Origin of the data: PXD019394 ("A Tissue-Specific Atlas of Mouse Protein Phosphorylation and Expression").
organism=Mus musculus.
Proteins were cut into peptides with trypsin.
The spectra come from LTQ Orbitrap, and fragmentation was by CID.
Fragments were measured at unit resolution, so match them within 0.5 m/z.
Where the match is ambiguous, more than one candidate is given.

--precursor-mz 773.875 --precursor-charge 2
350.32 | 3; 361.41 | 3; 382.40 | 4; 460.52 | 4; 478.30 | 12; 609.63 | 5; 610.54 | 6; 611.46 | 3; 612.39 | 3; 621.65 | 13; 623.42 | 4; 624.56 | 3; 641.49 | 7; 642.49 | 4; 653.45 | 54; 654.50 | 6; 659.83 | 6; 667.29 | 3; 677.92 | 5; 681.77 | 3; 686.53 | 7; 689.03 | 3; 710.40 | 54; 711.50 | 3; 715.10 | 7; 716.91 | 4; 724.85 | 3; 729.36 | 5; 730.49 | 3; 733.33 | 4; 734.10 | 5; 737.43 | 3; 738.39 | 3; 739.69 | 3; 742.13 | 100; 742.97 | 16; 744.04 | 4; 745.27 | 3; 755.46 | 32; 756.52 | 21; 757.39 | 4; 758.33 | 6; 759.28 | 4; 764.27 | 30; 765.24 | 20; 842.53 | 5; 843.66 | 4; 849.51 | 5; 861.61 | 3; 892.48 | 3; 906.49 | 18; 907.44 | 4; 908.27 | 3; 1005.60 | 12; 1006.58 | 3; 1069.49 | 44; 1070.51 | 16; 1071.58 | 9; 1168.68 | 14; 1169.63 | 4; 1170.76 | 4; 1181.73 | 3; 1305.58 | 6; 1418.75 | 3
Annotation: 686.53 is y6; 849.51 is y7; 906.49 is y8; 1069.49 is y9; 1168.68 is y10; 1305.58 is y11; 653.45 is y11^2; 1418.75 is y12; 478.30 is b4; 641.49 is b5; 861.61 is b7; 361.41 is b3-H2O; 460.52 is b4-H2O; 623.42 is b5-H2O; 642.49 is b5 13C; 907.44 is y8 13C; 1070.51 is y9 13C; 1169.63 is y10 13C
Proposed sequence: KIHVYGYSM[Oxidation]GYGR (prob. 99%)
Molecular formula: C70H103N19O19S; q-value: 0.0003; Protein match: 14 kDa phosphohistidine phosphatase (Phpt1, Q9DAK9); Location: 86-98; Species: Mus musculus; Observed mass: 1545.735 Da; Residues the ladder does not order: S8-R13